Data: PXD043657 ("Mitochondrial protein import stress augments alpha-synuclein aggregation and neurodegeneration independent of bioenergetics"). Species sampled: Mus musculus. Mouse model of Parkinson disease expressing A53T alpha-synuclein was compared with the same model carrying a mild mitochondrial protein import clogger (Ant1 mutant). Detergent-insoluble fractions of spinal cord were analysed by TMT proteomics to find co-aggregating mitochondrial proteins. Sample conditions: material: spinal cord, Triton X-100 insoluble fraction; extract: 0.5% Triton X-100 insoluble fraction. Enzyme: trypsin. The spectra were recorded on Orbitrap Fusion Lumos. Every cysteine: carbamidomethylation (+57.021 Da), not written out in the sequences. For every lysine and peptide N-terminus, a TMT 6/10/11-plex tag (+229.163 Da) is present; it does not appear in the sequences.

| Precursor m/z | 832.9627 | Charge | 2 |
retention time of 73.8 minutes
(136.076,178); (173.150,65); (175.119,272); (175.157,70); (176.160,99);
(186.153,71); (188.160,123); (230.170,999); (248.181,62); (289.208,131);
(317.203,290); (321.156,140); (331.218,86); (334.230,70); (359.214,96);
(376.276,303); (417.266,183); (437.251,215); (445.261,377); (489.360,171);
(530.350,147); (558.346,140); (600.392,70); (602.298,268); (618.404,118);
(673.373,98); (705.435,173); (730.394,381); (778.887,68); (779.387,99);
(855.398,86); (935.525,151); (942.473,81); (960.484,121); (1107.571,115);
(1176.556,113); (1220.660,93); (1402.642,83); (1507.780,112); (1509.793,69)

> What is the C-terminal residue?
Lysine (K).

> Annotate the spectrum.
whole tag = 230.170, a1 = 289.208, b1 = 317.203, y1 = 376.276, a2 = 417.266, b2 = 445.261, y2 = 489.360, a3 = 530.350, b3 = 558.346, y3-H2O = 600.392, y3 = 618.404, y4 = 705.435, b5 = 730.394, y6 = 935.525, b7-H2O = 942.473, b7 = 960.484, y8 = 1107.571, b9 = 1176.556, y9 = 1220.660

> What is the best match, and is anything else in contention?
SQIGN[Deamidated]TESELK
Probability: 99%

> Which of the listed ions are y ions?
y1, y2, y3, y4, y6, y8 and y9.

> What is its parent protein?
Ganglioside-induced differentiation-associated protein 1 (Gdap1, O88741), residues 162 to 172.